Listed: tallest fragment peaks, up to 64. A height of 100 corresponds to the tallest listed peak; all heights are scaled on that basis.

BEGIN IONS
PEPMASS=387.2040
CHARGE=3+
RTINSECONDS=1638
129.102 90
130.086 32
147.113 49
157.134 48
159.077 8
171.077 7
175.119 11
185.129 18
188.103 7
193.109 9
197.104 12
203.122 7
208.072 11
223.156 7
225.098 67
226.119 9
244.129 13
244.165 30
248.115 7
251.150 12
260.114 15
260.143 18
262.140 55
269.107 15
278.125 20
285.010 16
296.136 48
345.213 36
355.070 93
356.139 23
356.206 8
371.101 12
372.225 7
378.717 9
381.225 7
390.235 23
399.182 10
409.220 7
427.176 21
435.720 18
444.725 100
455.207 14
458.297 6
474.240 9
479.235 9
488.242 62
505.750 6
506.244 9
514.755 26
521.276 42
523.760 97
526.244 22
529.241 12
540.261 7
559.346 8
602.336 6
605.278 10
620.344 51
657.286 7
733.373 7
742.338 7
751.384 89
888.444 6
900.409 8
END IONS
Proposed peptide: LASHMVMKDK (confidence 99%)
Mods: none | Elemental formula: C49H86N14O14S2 | Theoretical neutral mass: 1158.5889 Da | Matched intensity: 75% | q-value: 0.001 | Protein match: Apolipoprotein L2 (APOL2, Q9BQE5) | Position in protein: 59-68
Assigned peaks: y1 at 147.113 | y2 at 262.140 | y3 at 390.235 | y4 at 521.276 | y5 at 620.344 | y6 at 751.384 | y7 at 888.444 | y7++ at 444.725 | y8++ at 488.242 | y9++ at 523.760 | b2 at 185.129 | b4 at 409.220 | b5 at 540.261 | y1-H2O at 129.102 | y1-NH3 at 130.086 | y2-H2O at 244.129 | y3-H2O at 372.225 | y5-H2O at 602.336 | y6-H2O at 733.373 | y7-H2O++ at 435.720 | y8-H2O++ at 479.235 | y9-H2O++ at 514.755 | a2 at 157.134 | a3 at 244.165 | a4 at 381.225 | int. AS at 159.077 | int. SH-CO at 197.104 | int. SH at 225.098 | int. MK at 260.143 | int. HM at 269.107 | int. ASH-H2O at 278.125 | int. ASH at 296.136 | int. SHM at 356.139 | int. ASHM at 427.176 | int. SHMV at 455.207 | int. VMKD at 474.240

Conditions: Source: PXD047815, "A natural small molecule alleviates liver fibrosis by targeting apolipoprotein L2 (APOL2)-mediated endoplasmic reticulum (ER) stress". In terms of species, the sample is from Homo sapiens. Sample conditions: strain: LX-2; material: cell lysate; treatment: TGF-β1. The proteins underwent trypsin digestion. Which instrument and fragmentation? Q Exactive and HCD.